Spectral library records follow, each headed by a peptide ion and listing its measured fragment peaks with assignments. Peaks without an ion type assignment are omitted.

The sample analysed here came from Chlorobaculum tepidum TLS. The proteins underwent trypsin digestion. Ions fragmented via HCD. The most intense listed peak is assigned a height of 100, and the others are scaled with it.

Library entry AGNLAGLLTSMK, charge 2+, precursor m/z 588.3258
185.128 = 4 = internal-LA
187.144 = 7 = internal-LT-CO
197.128 = 6 = internal-LT-H2O
200.139 = 10 = internal-NL-CO
215.139 = 4 = internal-LT
228.134 = 10 = internal-NL
242.150 = 7 = internal-LAG
243.108 = 65 = b3
278.153 = 6 = y2
285.157 = 5 = internal-GNL
328.198 = 12 = a4
339.167 = 10 = b4-NH3
356.194 = 10 = b4
365.185 = 28 = y3
410.201 = 6 = b5-NH3
427.230 = 6 = b5
448.226 = 4 = y4-H2O
466.233 = 17 = y4
579.318 = 16 = y5
692.399 = 6 = y6
749.422 = 94 = y7
802.455 = 5 = y8-H2O
820.459 = 100 = y8
933.542 = 14 = y9
Probability correct: 0.99